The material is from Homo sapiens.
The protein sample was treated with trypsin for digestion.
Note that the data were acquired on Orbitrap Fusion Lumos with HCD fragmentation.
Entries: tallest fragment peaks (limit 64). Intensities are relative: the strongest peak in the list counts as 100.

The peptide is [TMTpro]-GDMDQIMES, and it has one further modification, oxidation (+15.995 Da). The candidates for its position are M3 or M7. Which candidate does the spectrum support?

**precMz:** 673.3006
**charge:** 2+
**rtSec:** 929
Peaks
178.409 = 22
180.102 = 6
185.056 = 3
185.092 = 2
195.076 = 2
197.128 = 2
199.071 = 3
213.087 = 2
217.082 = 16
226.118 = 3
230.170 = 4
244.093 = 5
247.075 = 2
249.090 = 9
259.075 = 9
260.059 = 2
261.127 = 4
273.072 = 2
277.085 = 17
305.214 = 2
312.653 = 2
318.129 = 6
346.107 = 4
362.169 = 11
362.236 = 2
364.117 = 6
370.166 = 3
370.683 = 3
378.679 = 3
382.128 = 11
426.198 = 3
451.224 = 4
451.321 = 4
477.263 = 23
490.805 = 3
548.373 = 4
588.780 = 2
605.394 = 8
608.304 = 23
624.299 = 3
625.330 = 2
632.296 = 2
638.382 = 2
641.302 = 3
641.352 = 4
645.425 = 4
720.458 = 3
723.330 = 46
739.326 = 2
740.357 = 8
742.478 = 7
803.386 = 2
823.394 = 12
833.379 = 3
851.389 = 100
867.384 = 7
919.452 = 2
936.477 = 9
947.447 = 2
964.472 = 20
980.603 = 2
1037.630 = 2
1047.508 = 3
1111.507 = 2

The site is M7, that is, [TMTpro]-GDMDQIM[Oxidation]ES. For b3 at 608.304, b4 at 723.330 and b5 at 851.389, M7 gives a match and placement on M3 gives none.

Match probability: 0.99
Peak annotations:
| m/z | ion |
|---|---|
| 382.128 | y3 |
| 362.236 | b1 |
| 477.263 | b2 |
| 608.304 | b3 |
| 723.330 | b4 |
| 851.389 | b5 |
| 964.472 | b6 |
| 1111.507 | b7 |
| 217.082 | y2-H2O |
| 318.129 | y3-CH4SO |
| 364.117 | y3-H2O |
| 833.379 | b5-H2O |
| 947.447 | b6-NH3 |
| 1047.508 | b7-CH4SO |
| 823.394 | a5 |
| 936.477 | a6 |
| 641.302 | p-CH4SO(2+) |
| 244.093 | int. DQ |
| 247.075 | int. DM |
| 249.090 | int. M[Oxidation]E-CO |
| 259.075 | int. M[Oxidation]E-H2O |
| 261.127 | int. IM[Oxidation] |
| 277.085 | int. M[Oxidation]E |
| 305.214 | tag ion |